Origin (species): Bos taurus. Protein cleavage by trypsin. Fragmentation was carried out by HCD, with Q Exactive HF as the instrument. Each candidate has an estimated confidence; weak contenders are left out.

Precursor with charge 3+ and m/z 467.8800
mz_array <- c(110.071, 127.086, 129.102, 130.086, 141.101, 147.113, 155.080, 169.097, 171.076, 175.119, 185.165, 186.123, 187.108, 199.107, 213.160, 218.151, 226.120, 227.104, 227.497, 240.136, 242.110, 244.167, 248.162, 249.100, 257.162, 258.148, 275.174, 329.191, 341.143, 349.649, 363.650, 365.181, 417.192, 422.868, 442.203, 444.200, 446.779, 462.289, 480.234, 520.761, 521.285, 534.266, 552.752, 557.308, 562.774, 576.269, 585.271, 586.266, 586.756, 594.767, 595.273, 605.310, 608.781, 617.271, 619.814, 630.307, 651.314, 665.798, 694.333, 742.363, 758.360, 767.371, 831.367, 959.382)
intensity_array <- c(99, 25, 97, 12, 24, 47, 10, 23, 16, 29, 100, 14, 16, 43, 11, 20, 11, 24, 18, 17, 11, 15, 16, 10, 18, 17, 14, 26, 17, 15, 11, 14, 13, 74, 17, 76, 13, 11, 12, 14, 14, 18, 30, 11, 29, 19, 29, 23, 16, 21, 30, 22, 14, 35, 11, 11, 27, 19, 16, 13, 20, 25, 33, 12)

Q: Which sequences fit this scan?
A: APENTM(+15.99)HAMQQK (98%)

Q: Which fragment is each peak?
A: 110.071 -> imm(H) | 129.102 -> y1-H2O | 130.086 -> y1-NH3 | 141.101 -> a2 | 147.113 -> y1 | 169.097 -> b2 | 257.162 -> y2-H2O | 258.148 -> y2-NH3 | 275.174 -> y2 | 341.143 -> int. PEN | 444.200 -> y11^3 | 534.266 -> y4 | 552.752 -> y9^2 | 585.271 -> y10-CH4SO^2 | 605.310 -> y5 | 617.271 -> y10^2 | 665.798 -> y11^2 | 742.363 -> y6